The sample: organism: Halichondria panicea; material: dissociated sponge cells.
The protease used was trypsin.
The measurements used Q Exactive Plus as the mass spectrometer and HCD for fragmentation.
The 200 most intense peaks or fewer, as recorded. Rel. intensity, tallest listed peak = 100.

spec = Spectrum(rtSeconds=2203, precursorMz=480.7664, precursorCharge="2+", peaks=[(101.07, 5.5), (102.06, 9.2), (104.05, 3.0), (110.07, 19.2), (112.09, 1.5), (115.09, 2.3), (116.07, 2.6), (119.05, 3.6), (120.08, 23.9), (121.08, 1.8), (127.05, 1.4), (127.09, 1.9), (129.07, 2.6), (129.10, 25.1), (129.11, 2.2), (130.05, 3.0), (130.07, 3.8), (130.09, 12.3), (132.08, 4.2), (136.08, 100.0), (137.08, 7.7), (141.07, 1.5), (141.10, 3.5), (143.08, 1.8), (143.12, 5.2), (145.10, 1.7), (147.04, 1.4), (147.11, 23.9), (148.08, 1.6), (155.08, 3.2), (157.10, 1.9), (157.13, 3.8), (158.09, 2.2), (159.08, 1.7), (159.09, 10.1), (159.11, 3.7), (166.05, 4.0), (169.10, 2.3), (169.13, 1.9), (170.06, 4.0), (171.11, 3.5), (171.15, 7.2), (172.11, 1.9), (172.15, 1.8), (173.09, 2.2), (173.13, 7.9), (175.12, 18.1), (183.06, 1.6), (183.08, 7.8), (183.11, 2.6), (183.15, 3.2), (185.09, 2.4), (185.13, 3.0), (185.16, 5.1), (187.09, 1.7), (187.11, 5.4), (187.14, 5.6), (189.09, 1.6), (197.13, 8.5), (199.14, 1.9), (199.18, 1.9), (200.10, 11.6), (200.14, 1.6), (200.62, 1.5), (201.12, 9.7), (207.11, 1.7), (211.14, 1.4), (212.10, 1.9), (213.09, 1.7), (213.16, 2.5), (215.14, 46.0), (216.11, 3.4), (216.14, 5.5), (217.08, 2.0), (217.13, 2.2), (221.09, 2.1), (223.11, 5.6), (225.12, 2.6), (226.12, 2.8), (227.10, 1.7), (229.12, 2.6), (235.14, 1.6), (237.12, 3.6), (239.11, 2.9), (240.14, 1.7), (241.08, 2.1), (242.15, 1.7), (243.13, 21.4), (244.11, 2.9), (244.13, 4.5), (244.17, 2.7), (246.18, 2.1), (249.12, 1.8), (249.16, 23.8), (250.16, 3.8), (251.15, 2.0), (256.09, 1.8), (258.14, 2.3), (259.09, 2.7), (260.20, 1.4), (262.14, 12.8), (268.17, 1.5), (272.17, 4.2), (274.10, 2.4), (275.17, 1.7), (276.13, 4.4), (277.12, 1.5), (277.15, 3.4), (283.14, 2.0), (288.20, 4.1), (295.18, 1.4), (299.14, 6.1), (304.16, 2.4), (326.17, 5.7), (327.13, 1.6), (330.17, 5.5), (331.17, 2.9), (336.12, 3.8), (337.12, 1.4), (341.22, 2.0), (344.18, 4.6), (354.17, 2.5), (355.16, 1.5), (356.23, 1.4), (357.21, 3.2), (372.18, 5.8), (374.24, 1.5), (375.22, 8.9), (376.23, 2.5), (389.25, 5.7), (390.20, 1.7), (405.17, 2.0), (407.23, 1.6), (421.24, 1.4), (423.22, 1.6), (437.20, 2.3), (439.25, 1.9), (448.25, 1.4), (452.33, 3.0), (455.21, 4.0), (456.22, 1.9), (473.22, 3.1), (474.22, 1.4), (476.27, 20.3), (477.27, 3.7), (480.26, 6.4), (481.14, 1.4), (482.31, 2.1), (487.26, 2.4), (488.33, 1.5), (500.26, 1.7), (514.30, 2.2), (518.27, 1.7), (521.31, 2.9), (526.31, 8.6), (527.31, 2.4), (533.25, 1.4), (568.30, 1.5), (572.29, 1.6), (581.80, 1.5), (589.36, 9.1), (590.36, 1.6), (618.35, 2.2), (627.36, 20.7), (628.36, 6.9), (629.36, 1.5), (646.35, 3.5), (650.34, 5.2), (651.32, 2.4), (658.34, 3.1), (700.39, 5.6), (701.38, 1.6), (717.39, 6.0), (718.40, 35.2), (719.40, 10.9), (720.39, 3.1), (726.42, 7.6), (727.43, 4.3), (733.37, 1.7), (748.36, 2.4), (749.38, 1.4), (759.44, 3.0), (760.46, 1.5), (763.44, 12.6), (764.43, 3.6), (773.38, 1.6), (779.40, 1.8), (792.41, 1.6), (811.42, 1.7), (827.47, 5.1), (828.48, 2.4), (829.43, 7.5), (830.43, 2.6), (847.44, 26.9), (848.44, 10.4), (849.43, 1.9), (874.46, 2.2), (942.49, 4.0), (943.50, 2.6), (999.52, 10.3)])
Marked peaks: 589.36: y5 | 718.40: y6 +E | 243.13: b2 +EL | 372.18: b3 +E | 473.22: b4 +T | 572.29: b5 +V | 700.39: b6 +K | 829.43: b7 +E | 225.12: b2-H2O | 354.17: b3-H2O | 455.21: b4-H2O | 811.42: b7-H2O | 102.06: a1 | 215.14: a2 | 344.18: a3 | 216.14: a2 13C | 456.22: b4-H2O 13C | 474.22: b4 13C | 590.36: y5 13C | 719.40: y6 13C | 720.39: y6 13C2 | 830.43: b7 13C
Possible sequences:
  ELETVKEL	tentative